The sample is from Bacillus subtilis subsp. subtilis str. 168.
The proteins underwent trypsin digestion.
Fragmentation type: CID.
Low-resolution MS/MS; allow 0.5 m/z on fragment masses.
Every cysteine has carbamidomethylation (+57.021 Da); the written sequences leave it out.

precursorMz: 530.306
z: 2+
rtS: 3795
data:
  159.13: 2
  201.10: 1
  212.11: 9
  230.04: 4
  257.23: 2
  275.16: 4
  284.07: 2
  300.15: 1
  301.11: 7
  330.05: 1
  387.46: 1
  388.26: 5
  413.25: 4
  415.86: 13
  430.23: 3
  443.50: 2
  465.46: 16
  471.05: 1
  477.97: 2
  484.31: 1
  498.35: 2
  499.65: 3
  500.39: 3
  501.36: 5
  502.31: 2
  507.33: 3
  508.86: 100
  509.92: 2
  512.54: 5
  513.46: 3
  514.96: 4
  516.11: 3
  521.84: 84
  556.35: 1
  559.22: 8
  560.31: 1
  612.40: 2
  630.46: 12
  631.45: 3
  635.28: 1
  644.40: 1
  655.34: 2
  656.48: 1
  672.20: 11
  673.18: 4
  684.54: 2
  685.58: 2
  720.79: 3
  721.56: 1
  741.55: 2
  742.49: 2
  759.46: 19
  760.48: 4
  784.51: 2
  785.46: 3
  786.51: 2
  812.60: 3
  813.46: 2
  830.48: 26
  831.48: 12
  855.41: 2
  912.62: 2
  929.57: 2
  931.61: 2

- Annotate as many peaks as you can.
  y2 275.16 | y3 388.26 | y4 501.36 | y5 630.46 | y6 759.46 | y7 830.48 | y7^2 415.86 | y8^2 465.46 | b2 230.04 | b3 301.11 | b4 430.23 | b5 559.22 | b6 672.20 | b7 785.46 | y7-H2O 812.60 | b2-H2O 212.11 | y4 iso1 502.31 | b5 iso1 560.31 | y5 iso1 631.45 | b6 iso1 673.18 | y6 iso1 760.48 | b7 iso1 786.51 | y7 iso1 831.48

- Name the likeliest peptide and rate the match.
  (+43.01)-SVAEEIIKK (85%); alternatively none of these (15%)

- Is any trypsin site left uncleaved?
  1 (after K8).

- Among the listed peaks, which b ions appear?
  b2, b3, b4, b5, b6 and b7.

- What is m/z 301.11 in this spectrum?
  The ion at m/z 301.11 is b3, corresponding to the first 3 residues (SVA), charge 1+.

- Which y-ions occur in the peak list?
  y2, y3, y4, y5, y6, y7 and y8.